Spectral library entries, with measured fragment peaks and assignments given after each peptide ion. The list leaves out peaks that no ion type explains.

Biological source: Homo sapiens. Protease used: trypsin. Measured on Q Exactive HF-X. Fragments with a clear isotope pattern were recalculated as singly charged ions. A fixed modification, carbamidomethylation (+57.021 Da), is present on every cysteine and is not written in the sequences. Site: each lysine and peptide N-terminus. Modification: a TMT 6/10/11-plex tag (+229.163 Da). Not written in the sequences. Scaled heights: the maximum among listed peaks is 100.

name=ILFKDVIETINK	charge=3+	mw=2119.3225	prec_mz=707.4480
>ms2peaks
102.055	7 = imm E
120.081	37 = imm F
230.170	100 = intact tag
315.259	12 = a1
343.254	21 = b1
344.213	2 = y4-NH3 2+
376.276	34 = y1
456.338	12 = b2
473.293	3 = y2-NH3
490.319	18 = y2
585.400	4 = b3-H2O
603.405	10 = b3
704.451	14 = y4
733.446	3 = internal LFKD
833.002	3 = y10 2+
833.495	15 = y5
1045.647	9 = y7
1075.692	92 = b5
1146.765	3 = a6
1160.673	6 = y8
1174.763	23 = b6
1259.850	4 = a7
1287.847	16 = b7
1388.894	3 = a8
1416.890	18 = b8
1499.923	5 = b9-H2O
1517.937	14 = b9
1745.053	4 = b11
1778.086	16 = y11
2120.333	97 = p
Assignment confidence: very strong, 99%

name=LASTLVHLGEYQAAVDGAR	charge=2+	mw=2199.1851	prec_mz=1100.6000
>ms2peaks
110.071	7 = imm H
112.087	2 = imm R-NH3
136.076	1 = imm Y
158.092	5 = y1-NH3
175.119	22 = y1
223.156	2 = internal HL-CO
230.170	44 = intact tag
237.135	1 = internal VH
251.150	4 = internal HL
286.151	3 = y3-NH3
292.129	1 = internal YQ
303.178	100 = y3
315.259	17 = a1
343.254	29 = b1
350.218	2 = internal LVH
386.297	5 = a2
401.178	3 = y4-NH3
414.291	23 = b2
418.204	5 = y4
437.214	2 = internal HLGE
473.329	4 = a3
483.312	1 = b3-H2O
501.323	17 = b3
517.273	3 = y5
561.347	2 = b9 2+
574.376	7 = a4
584.361	10 = b4-H2O
588.310	4 = y6
602.372	34 = b4
659.348	5 = y7
687.461	10 = a5
697.445	10 = b5-H2O
715.456	46 = b5
770.376	1 = y8-NH3
786.530	5 = a6
787.405	3 = y8
796.513	1 = b6-H2O
814.524	48 = b6
923.588	6 = a7
950.470	12 = y9
951.583	26 = b7
1064.667	9 = b8
1079.515	3 = y10
1121.688	2 = b9
1136.533	32 = y11
1222.736	3 = a10
1249.617	22 = y12
1250.731	11 = b10
1368.664	1 = y13-H2O
1369.648	3 = y13-NH3
1385.799	3 = a11
1386.675	42 = y13
1413.793	6 = b11
1485.744	18 = y14
1541.852	11 = b12
1598.828	7 = y15
1612.891	9 = b13
1683.927	7 = b14
1699.876	5 = y16
1782.996	2 = b15
1786.908	7 = y17
1857.944	10 = y18
1898.023	8 = b16
Assignment confidence: very strong, 99%

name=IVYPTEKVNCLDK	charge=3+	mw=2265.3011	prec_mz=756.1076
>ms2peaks
102.055	5 = imm E
136.076	8 = imm Y
230.170	100 = intact tag
315.259	19 = a1
343.254	39 = b1
376.276	55 = y1
414.328	4 = a2
442.323	24 = b2
491.303	4 = y2
605.386	20 = b3
878.462	7 = y5
977.531	5 = y6
1334.786	3 = y7
1661.931	25 = y10
1824.992	16 = y11
1891.041	6 = b12
1924.064	12 = y12
2266.308	81 = p
Assignment confidence: very strong, 99%